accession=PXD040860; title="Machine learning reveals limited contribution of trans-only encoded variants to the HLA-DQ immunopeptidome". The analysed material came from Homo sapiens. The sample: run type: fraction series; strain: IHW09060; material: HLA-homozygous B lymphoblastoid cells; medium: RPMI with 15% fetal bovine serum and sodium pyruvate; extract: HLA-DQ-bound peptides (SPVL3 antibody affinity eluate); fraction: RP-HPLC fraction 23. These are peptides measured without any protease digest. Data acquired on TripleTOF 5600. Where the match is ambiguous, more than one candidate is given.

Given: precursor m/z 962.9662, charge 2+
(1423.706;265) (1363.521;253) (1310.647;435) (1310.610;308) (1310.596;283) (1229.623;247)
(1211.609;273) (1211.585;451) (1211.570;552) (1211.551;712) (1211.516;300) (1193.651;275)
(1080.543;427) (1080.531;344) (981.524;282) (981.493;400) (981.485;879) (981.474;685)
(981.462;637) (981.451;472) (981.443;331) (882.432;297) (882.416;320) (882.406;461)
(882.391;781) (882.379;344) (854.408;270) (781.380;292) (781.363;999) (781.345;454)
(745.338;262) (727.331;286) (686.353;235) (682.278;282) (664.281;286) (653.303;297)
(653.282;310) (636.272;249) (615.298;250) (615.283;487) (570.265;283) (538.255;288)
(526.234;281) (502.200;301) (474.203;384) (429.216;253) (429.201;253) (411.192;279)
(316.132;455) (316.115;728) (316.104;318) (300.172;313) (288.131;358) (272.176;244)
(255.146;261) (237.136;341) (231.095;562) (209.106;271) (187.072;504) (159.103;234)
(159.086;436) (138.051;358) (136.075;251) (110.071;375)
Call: GEEWLVTVQDTEAHVPD, probability 0.90
Matched intensity: 20% | Cleavages seen: 7 of 16 | Protein: Major vault protein (MVP, Q14764) | Neutral mass: 1923.918 Da | Order not fixed by the main ion series: G1-E2, T7-E12, A13-V15, P16-D17
Fragment ions: 110.07 is imm. H, 187.07 is b2, 231.10 is y2, 316.12 is b3, 474.20 is a4, 502.20 is b4, 538.26 is y5, 615.28 is b5, 1211.55 is y11, 1310.61 is y12, 1423.71 is y13